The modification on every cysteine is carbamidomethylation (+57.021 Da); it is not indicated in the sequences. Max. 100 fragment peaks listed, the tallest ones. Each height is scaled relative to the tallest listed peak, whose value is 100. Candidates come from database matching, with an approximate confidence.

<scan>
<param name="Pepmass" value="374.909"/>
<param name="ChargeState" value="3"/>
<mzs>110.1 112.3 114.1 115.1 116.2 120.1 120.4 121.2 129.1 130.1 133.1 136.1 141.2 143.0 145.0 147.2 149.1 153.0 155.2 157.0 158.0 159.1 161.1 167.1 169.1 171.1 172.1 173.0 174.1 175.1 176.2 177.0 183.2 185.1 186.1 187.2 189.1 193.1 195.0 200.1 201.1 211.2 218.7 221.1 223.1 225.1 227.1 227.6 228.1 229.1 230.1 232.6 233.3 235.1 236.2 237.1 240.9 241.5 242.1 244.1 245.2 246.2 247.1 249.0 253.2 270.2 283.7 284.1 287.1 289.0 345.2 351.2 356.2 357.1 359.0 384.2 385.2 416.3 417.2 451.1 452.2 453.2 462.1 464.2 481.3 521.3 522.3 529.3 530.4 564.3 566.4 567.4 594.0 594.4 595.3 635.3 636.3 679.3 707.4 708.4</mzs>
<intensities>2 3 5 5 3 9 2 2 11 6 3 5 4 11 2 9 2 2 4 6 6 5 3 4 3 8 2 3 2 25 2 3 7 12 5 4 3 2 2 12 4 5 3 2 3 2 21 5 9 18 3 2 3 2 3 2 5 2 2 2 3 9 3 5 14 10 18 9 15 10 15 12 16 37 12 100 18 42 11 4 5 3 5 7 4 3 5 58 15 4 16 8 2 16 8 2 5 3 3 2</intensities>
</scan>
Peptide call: LRNPLLAVAR
Estimated probability: 99%
Alternatives: none
Molecular formula: C50H91N17O12; Monoisotopic mass: 1121.7033 Da; Bonds covered: 8 of 9; Measured neutral mass: 1121.705 Da; Order not fixed by the main ion series: L1-R2
Marked peaks: y1 (175.1), y2 (246.2), y3 (345.2), y4 (416.3), y5 (529.3), b2 (270.2), b3 (384.2), b4 (481.3), b5 (594.4), b6 (707.4), y2-17 (229.1), b2-17 (253.2), a3 (356.2), b3 13C (385.2), y4 13C (417.2), y5 13C (530.4), b5 13C (595.3), b6 13C (708.4)

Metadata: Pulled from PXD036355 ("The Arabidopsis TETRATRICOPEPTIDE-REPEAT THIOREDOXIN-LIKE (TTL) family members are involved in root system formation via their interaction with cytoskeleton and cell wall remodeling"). The sample was prepared from Arabidopsis thaliana. Two-week-old seedlings expressing TTL3-GFP or free GFP; anti-GFP microbead immunoprecipitation, SDC elution, reduction/alkylation, SP3 digestion, C18 stage-tip desalting; 50 cm PepMap C18 nanoLC on Orbitrap Fusion with CID and HCD ion-trap MS/MS. Experimental condition: material: seedlings (2-week-old); extract: anti-GFP immunoprecipitate. Digestion enzyme: trypsin. The peptides were measured on Orbitrap Fusion. Fragment masses are of low resolution, good to about 0.5 m/z.